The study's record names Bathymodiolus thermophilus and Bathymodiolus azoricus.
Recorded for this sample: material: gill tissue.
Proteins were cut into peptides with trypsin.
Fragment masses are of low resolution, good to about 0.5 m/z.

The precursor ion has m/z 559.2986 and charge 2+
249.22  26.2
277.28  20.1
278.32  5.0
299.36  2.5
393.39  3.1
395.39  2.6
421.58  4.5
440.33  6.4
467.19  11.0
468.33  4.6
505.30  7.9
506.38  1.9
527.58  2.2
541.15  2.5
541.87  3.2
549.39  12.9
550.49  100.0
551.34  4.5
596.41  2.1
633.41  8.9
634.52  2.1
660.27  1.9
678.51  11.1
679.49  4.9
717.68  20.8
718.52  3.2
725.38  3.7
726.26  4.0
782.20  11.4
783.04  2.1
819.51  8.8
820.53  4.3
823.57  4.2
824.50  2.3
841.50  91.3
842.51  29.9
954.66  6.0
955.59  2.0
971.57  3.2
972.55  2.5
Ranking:
- YLYEGVFVK [99%]
Formula: C56H80N10O14
Calculated mass: 1116.5855 Da
Mass error: -2.6 ppm
Bond coverage: 6 of 8
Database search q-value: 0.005
Precursor neutral mass: 1116.583 Da
Ion assignments: 249.22 a2, 277.28 b2, 393.39 y3, 440.33 b3, 549.39 y5, 550.49 precursor-18^2, 678.51 y6, 679.49 y6 isotope, 725.38 b6, 823.57 y7-18, 841.50 y7, 842.51 y7 isotope, 954.66 y8, 955.59 y8 isotope, 971.57 b8, 972.55 b8 isotope